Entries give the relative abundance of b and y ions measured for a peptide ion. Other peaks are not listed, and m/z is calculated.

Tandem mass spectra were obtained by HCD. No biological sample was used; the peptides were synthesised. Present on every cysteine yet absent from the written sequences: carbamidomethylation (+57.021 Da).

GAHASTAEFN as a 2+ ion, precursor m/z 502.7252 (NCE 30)
129.066	17	b2
133.061	100	y1
266.125	18	b3
280.129	40	y2
298.643	2	b7²⁺
337.162	20	b4
424.194	11	b5
525.242	10	b6
596.279	27	b7
725.321	85	b8
872.390	22	b9

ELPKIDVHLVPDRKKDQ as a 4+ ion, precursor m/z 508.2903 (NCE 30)
147.076	9	y1
243.134	14	b2
262.103	3	y2
329.186	1	y8³⁺
337.701	11	y5²⁺
390.198	1	y3
412.567	25	y10³⁺
443.741	30	y7²⁺
445.589	72	y11³⁺
466.764	4	b8²⁺
483.932	2	y12³⁺
493.275	13	y8²⁺
518.293	1	y4
521.626	11	y13³⁺
523.306	2	b9²⁺
549.817	28	y9²⁺
564.325	15	y14³⁺
596.676	100	y15³⁺
618.346	11	y10²⁺
628.695	3	b16³⁺
667.881	7	y11²⁺
674.394	1	y5
696.393	9	b6
725.394	8	y12²⁺
781.936	20	y13²⁺
795.461	1	b7
845.984	6	y14²⁺
886.474	19	y7
985.543	3	y8
1098.627	2	y9

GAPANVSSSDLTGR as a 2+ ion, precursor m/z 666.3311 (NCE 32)
129.066	2	b2
175.119	2	y1
226.119	8	b3
232.140	3	y2
297.156	4	b4
333.188	4	y3
411.199	2	b5
446.272	12	y4
510.267	4	b6
561.299	4	y5
602.302	35	y12²⁺
648.331	10	y6
735.363	23	y7
822.395	100	y8
921.464	27	y9
1035.506	38	y10
1106.544	19	y11
1203.596	4	y12

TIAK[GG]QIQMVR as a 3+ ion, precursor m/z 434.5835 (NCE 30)
175.119	43	y1
215.139	35	b2
267.147	5	y4²⁺
274.187	18	y2
286.176	5	b3
405.228	54	y3
508.787	20	y7²⁺
533.286	90	y4
544.306	25	y8²⁺
564.316	24	b9²⁺
646.370	57	y5
656.373	10	b5
774.429	100	y6

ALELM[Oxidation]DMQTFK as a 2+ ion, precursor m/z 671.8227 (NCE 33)
147.113	30	y1
185.128	100	b2
294.181	22	y2
314.171	58	b3
395.229	34	y3
427.255	4	b4
458.699	6	y7²⁺
515.241	10	y8²⁺
523.287	18	y4
654.328	29	y5
689.317	1	b6
769.355	51	y6
820.358	1	b7
916.390	42	y7
948.417	1	b8
1029.474	32	y8
1158.517	25	y9

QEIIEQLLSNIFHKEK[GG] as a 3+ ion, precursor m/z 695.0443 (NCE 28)
258.108	20	b2
261.156	8	y1
328.180	2	y4²⁺
371.193	16	b3
390.198	3	y2
401.714	3	y5²⁺
458.256	2	y6²⁺
484.277	6	b4
515.277	4	y7²⁺
518.293	8	y3
558.793	18	y8²⁺
613.319	2	b5
615.336	22	y9²⁺
655.352	10	y4
671.878	28	y10²⁺
735.907	39	y11²⁺
741.378	2	b6
783.420	5	b13²⁺
800.428	100	y12²⁺
802.421	16	y5
847.467	1	b14²⁺
854.462	3	b7
856.970	65	y13²⁺
911.989	2	b15²⁺
913.512	43	y14²⁺
915.505	4	y6
978.033	7	y15²⁺
1029.548	4	y7
1116.580	10	y8
1229.664	4	y9
1342.748	1	y10

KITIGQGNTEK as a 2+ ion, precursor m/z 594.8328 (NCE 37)
147.113	16	y1
242.186	18	b2
276.155	8	y2
343.234	10	b3
377.203	14	y3
456.318	4	b4
491.246	12	y4
548.267	37	y5
641.398	2	b6
676.326	10	y6
733.348	100	y7
812.462	2	b8
846.432	33	y8
947.479	96	y9
1042.553	4	b10
1060.563	22	y10

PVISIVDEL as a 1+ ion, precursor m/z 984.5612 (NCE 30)
197.128	100	b2
261.145	8	y2
310.213	75	b3
397.245	95	b4
510.329	35	b5
609.397	17	b6
724.424	22	b7

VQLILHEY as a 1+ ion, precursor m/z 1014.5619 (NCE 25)
228.134	9	b2
341.218	27	b3
448.183	100	y3
454.302	26	b4
561.267	57	y4
567.386	17	b5
674.351	15	y5
704.445	66	b6
787.435	16	y6
833.488	85	b7

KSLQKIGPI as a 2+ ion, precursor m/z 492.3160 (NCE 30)
132.102	23	y1
216.134	18	b2
229.155	100	y2
286.176	38	y3
426.769	8	b8²⁺
457.277	20	b4
527.355	30	y5
585.372	18	b5
655.414	33	y6
698.456	20	b6
755.477	25	b7
768.498	33	y7
855.530	85	y8

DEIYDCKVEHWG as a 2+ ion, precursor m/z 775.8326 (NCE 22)
245.077	52	b2
262.119	28	y2
358.161	44	b3
399.178	29	y3
521.224	9	b4
528.220	15	y4
597.256	44	y9²⁺
627.289	16	y5
636.251	17	b5
645.277	88	b10²⁺
653.798	78	y10²⁺
718.319	30	y11²⁺
738.317	100	b11²⁺
755.383	9	y6
796.282	7	b6
915.414	33	y7
1023.445	18	b8
1030.441	42	y8
1152.488	26	b9
1193.504	64	y9
1289.547	44	b10
1306.589	11	y10

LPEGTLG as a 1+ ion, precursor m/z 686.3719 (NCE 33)
189.123	16	y2
211.144	49	b2
290.171	3	y3
340.187	36	b3
347.193	5	y4
397.208	25	b4
476.235	5	y5
498.256	59	b5
573.288	100	y6
611.340	17	b6